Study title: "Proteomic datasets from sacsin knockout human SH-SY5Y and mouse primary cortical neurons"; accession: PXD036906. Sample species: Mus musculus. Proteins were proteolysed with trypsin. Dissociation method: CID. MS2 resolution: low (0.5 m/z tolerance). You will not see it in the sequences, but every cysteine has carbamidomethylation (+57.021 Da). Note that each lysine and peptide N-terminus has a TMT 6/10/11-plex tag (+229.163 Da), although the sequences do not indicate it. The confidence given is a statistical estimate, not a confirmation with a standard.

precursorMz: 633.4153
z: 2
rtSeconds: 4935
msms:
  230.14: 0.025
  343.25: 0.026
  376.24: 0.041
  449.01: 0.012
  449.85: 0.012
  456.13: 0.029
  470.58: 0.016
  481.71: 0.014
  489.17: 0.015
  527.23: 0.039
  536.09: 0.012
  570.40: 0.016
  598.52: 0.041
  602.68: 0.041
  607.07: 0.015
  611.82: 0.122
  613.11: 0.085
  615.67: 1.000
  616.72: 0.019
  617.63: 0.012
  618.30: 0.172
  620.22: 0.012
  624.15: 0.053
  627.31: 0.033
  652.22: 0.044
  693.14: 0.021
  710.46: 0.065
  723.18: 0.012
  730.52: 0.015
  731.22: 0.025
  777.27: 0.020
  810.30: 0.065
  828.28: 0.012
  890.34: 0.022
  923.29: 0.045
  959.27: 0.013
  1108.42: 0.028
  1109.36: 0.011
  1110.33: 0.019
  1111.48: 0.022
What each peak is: y1 +K 376.24; y2 +L 489.17; y5 +SSF 810.30; y6 +L 923.29; b1 +L 343.25; b2 +L 456.13; b5 +SSF 777.27; b6 +L 890.34; y3-H2O 618.30; b4-NH3 613.11; precursor-H2O++ 624.15
First choice: LLSSFLK
Estimated confidence: 0.40
Runners-up: LISSFLK (prob. 0.40); ILGYTLK (prob. 0.05)